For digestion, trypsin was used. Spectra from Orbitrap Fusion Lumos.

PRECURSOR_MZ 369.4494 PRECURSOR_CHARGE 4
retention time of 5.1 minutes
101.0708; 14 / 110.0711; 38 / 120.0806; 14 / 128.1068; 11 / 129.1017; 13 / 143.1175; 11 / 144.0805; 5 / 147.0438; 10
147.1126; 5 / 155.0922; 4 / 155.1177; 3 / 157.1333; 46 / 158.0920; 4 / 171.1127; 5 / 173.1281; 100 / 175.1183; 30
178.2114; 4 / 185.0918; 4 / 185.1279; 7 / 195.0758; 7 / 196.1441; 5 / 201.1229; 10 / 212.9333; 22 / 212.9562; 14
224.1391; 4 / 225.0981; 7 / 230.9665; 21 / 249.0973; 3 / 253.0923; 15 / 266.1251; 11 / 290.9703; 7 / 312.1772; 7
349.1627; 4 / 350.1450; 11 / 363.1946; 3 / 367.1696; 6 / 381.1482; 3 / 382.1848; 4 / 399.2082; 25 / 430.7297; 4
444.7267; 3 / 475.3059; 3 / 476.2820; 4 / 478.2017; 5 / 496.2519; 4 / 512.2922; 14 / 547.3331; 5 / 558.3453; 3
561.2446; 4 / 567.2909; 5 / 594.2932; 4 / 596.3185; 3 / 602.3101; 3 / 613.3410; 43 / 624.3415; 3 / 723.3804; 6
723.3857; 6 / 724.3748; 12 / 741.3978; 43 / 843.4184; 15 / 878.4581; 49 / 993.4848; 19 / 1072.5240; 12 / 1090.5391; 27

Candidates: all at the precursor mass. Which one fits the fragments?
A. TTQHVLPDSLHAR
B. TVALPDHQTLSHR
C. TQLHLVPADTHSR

TVALPDHQTLSHR, listed as B.

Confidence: 99%
Marked peaks: {"y1 +R": 175.12, "y2 +H": 312.18, "y3 +S": 399.21, "y4 +L": 512.29, "y5 +T": 613.34, "y6 +Q": 741.40, "y7 +H": 878.46, "y8 +D": 993.48, "y9 +P": 1090.54, "y10^2 +L": 602.31, "b2 +TV": 201.12, "y1-NH3": 158.09, "y3-NH3": 382.18, "y5-NH3": 596.32, "y6-H2O": 723.39, "y6-NH3": 724.37, "y7-H2O^2": 430.73, "y9-H2O": 1072.52, "a2": 173.13, "VA-CO internal": 143.12, "AL-CO internal": 157.13, "VA internal": 171.11, "AL internal": 185.13, "SH internal": 225.10, "DH internal": 253.09, "HQ internal": 266.13, "HQT-H2O internal": 349.16, "PDH internal": 350.15, "HQT internal": 367.17, "DHQ internal": 381.15, "PDHQ internal": 478.20, "immonium Q": 101.07, "immonium H": 110.07}